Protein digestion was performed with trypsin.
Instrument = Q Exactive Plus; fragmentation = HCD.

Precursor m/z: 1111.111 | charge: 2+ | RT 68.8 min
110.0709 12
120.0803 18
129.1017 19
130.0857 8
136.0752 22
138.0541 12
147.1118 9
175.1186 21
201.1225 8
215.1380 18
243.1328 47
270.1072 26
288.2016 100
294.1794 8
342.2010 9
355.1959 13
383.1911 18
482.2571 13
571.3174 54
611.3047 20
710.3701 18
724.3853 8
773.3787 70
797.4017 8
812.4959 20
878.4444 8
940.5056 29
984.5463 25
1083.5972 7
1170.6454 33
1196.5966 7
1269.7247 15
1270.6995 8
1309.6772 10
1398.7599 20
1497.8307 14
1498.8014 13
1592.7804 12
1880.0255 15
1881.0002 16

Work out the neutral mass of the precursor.
The neutral mass is 2220.207 Da, from (m/z − 1.00728) × 2.

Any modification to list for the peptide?
None.

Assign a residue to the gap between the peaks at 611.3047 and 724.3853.
The gap amounts to 113.0806; the matching residue is leucine or isoleucine (L/I) at residue mass 113.0841.

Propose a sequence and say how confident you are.
  ELVPGDLVEVSVGDKIPADLR | 99%

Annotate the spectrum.
175.1186 y1
288.2016 y2
571.3174 y5
812.4959 y7
984.5463 y9
1170.6454 y11
1269.7247 y12
1398.7599 y13
1497.8307 y14
1880.0255 y18
940.5056 y18++
243.1328 b2
342.2010 b3
611.3047 b6
724.3853 b7
215.1380 a2
270.1072 int. PGD
383.1911 int. PGDL
482.2571 int. PGDLV

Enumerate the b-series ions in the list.
b2, b3, b6 and b7.